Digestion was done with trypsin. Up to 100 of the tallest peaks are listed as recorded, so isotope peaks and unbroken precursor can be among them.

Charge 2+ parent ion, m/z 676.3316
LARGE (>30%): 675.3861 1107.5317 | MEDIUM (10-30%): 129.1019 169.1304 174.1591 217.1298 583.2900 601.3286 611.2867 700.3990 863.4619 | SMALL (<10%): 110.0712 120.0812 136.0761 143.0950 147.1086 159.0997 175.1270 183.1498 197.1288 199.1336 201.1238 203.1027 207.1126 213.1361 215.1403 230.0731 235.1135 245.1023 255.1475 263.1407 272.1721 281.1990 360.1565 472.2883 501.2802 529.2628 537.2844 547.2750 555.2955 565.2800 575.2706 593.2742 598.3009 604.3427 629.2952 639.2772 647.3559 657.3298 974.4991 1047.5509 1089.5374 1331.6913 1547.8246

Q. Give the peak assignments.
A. y9 at 1107.5317; y7 at 863.4619; y6 at 700.3990; y5 at 601.3286; imm(Y) at 136.0761; y4 at 472.2883; y2 at 272.1721; b3 at 360.1565; y8-H2O at 974.4991; y2-NH3 at 255.1475

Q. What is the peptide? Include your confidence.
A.
#1 LMDEYVESLPR, high, 99%

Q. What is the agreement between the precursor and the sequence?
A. The theoretical m/z is 676.3318, which gives an error of -0.2 ppm.

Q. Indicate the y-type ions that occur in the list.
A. y2, y4, y5, y6, y7 and y9.

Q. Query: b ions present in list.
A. b3.

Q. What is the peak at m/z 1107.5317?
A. The ion observed at m/z 1107.5317 is y9. It represents the last 9 residues (DEYVESLPR), charge 1+.